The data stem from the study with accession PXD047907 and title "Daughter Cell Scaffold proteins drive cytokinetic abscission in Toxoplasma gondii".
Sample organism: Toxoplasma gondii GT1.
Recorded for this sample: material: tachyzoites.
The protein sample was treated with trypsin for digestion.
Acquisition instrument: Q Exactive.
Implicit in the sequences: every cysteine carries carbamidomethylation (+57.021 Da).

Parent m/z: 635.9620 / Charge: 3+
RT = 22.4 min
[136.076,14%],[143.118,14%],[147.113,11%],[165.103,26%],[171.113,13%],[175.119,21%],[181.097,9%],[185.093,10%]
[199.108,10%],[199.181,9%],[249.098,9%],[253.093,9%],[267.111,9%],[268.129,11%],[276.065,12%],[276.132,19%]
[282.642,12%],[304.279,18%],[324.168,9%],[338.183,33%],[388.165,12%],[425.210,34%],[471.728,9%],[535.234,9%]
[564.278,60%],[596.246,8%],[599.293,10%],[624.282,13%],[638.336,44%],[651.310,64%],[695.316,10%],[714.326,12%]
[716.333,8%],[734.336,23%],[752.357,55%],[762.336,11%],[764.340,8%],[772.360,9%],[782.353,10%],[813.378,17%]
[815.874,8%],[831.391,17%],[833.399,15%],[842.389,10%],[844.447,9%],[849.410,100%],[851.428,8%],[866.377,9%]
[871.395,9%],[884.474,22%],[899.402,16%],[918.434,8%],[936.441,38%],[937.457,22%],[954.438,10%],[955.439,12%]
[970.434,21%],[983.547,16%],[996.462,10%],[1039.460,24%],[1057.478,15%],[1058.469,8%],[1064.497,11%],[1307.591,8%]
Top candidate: FQSVHDQGASPTSPEYR
Reliability: almost certain, 99%
Monoisotopic mass: 1904.8653 Da; Error: -0.6 ppm; Intensity explained: 61%; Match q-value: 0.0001; Protein's organism: Toxoplasma gondii; Residues whose order the peaks leave open: F1-Q2, V4-H5, P14-E15
Interpreted peaks:
m/z 136.08: immonium Y
m/z 171.11: int(PT-CO)
m/z 175.12: y1
m/z 181.10: int(PT-H2O)
m/z 185.09: int(SP)
m/z 199.11: int(PT)
m/z 253.09: int(HD)
m/z 276.13: b2
m/z 282.64: y4 2+
m/z 324.17: int(SVH)
m/z 338.18: y2
m/z 425.21: y7 2+
m/z 564.28: y4
m/z 599.29: b5
m/z 651.31: y5
m/z 714.33: b6
m/z 752.36: y6
m/z 772.36: y14 2+
m/z 815.87: y15 2+
m/z 831.39: y7-H2O
m/z 842.39: b7
m/z 849.41: y7
m/z 866.38: b16 2+
m/z 871.40: y16-NH3 2+
m/z 899.40: b8
m/z 918.43: y8-H2O
m/z 936.44: y8
m/z 970.43: b9
m/z 1039.46: b10-H2O
m/z 1057.48: b10
m/z 1064.50: y10
m/z 1307.59: y12